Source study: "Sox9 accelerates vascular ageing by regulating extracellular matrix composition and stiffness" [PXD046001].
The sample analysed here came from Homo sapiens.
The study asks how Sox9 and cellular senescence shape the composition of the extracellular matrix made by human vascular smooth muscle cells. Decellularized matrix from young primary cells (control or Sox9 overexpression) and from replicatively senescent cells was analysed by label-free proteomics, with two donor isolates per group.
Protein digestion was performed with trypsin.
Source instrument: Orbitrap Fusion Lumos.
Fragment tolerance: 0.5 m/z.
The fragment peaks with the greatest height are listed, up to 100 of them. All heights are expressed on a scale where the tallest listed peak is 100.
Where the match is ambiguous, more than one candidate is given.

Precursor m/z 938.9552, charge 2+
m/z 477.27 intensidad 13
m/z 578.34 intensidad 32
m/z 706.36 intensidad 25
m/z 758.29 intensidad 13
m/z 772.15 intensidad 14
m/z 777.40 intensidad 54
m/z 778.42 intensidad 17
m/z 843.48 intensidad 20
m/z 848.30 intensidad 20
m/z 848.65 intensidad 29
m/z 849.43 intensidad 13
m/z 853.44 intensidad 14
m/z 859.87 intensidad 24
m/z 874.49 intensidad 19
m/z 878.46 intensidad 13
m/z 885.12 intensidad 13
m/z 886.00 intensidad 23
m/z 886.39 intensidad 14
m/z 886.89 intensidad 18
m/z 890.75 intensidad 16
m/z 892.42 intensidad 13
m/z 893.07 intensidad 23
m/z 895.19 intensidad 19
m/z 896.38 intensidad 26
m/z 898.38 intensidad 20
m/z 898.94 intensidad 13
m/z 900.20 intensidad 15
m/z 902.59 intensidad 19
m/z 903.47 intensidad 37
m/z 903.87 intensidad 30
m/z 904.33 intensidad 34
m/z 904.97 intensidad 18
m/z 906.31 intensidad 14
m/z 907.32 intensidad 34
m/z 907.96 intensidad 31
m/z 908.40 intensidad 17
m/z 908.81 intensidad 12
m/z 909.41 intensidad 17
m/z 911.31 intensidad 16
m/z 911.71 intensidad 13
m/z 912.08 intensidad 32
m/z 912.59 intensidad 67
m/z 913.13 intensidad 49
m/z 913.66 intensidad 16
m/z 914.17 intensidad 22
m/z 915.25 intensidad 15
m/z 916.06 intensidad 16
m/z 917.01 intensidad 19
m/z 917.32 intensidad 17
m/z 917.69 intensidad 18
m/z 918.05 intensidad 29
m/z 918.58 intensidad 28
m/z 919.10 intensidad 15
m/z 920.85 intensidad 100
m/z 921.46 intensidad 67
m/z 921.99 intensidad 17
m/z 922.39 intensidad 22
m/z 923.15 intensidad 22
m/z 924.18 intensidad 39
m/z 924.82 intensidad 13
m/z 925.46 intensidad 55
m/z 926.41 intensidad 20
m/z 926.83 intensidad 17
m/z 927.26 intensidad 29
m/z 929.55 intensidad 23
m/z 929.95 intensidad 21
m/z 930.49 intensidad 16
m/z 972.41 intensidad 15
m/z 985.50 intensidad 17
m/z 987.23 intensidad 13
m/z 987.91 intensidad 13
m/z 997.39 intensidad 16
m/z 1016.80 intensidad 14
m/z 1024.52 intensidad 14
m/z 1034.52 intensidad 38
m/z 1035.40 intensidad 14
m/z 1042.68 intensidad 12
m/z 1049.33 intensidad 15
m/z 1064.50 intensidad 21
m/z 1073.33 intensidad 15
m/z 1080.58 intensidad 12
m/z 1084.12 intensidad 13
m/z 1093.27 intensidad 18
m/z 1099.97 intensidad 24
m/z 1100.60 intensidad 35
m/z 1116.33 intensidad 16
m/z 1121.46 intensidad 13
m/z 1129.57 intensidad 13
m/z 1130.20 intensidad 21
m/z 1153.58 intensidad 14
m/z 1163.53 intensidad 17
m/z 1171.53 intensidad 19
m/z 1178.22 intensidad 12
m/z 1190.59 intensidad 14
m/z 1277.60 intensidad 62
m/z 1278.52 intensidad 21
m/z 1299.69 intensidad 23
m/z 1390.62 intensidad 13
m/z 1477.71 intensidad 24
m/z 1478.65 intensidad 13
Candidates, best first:
  SALQSINEWAAQTTD(cam)GK, probability 0.65
Measured neutral mass: 1875.896 Da
Ion assignments: 477.27: y4, 578.34: y5, 706.36: y6, 777.40: y7, 778.42: y7 isotope, 843.48: b8, 929.95: precursor-H2O 2+, 1034.52: y9, 1035.40: y9 isotope, 1100.60: b10, 1153.58: b11-H2O, 1163.53: y10, 1171.53: b11, 1277.60: y11, 1278.52: y11 isotope, 1299.69: b12, 1390.62: y12, 1477.71: y13, 1478.65: y13 isotope